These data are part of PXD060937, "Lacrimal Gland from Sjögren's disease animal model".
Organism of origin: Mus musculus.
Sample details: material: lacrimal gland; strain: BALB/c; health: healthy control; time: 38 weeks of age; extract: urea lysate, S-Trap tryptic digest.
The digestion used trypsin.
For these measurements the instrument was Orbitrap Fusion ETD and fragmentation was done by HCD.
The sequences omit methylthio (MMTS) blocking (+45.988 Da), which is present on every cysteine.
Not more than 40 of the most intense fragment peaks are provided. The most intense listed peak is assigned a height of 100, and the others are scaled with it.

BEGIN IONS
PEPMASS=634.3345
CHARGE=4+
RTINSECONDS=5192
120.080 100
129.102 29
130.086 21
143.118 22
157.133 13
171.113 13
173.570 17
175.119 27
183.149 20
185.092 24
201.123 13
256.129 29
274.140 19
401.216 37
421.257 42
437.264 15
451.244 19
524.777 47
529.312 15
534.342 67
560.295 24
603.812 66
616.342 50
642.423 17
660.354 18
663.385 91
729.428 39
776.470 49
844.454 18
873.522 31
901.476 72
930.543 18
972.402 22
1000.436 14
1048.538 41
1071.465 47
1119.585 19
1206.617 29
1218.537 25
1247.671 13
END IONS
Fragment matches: 120.080 (imm(F)); 175.119 (y1); 185.092 (b2-H2O); 256.129 (b3-H2O); 274.140 (b3); 421.257 (y3); 437.264 (y7++); 534.342 (y4); 663.385 (y5); 776.470 (y6); 873.522 (y7); 930.543 (y8); 1048.538 (b20-H2O++); 1247.671 (y11)
Possible sequences:
#1 TTAIMADNIDKIETSGPLELFVR (90%)
Modified residues: none; Formula: C111H184N28O37S; Calculated monoisotopic mass: 2533.3098 Da; Precursor error: -0.4 ppm; Share of listed intensity explained: 44%; Cleavages seen: 9 of 22; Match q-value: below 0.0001; Measured neutral mass: 2533.309 Da; Residues whose order the peaks leave open: T1-A3, I4-I12, E13-S15, F21-V22
Probably co-isolated: VASILHDDCAFLSAFGDLSKPER (4+), giving 171.113 (b2); 401.216 (y3); 529.312 (y4); 616.342 (y5); 729.428 (y6); 844.454 (y7); 901.476 (y8); 1071.465 (b10); 1119.585 (y10); 1206.617 (y11); 1218.537 (b11)